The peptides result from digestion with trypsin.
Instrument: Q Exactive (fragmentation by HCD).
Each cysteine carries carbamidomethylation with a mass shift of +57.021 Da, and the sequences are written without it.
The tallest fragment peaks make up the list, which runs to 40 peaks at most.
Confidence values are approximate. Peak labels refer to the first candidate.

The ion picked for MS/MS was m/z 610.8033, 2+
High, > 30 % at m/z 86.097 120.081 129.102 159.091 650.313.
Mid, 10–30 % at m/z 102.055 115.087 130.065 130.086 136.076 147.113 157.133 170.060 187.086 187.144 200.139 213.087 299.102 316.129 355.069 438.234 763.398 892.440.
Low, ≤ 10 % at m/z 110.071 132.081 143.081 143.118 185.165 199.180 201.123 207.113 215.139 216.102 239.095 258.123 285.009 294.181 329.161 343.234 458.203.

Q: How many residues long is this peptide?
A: It has 11 residues.

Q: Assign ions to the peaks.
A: 147.113 y1, 294.181 y2, 438.234 y4, 650.313 y6, 763.398 y7, 892.440 y8, 143.081 b2, 329.161 b3, 458.203 b4, 129.102 y1-H2O, 130.086 y1-NH3, 115.087 a2, 213.087 internal PD, 258.123 internal AW, 316.129 internal WE, 86.097 imm L/I, 102.055 imm E, 120.081 imm F, 159.091 imm W

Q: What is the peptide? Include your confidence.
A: AAWELPDGSFK
Conf.: confident

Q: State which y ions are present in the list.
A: y1, y2, y4, y6, y7 and y8.